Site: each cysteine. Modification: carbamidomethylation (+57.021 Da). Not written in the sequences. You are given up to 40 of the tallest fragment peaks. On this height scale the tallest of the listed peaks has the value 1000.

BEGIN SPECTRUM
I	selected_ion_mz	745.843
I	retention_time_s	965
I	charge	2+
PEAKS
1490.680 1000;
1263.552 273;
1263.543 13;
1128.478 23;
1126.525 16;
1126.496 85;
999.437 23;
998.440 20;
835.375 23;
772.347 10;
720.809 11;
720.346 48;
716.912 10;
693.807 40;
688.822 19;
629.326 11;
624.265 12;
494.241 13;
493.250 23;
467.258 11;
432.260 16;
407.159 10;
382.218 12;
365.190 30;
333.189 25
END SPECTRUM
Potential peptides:
1. NLHQYDCQVTGR - 0.99
Calculated mass: 1489.6732 Da
Explained intensity: 90%
Cleavages seen: 8 of 11
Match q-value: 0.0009
Precursor neutral mass: 1489.671 Da
Cleavage: one end was not made by the enzyme
Peak assignments:
y3: 333.189
b3: 365.190
QYD internal: 407.159
y4: 432.260
b4: 493.250
y11^2: 688.822
y6: 720.346
y7: 835.375
y8: 998.440
y8 isotope: 999.437
y9: 1126.496
y10: 1263.552
precursor: 1490.680

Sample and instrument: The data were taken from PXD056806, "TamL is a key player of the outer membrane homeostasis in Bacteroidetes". Species: Flavobacterium johnsoniae. Recorded for this sample: medium: CYE medium. Digestion enzyme: trypsin. The instrument used was timsTOF Pro.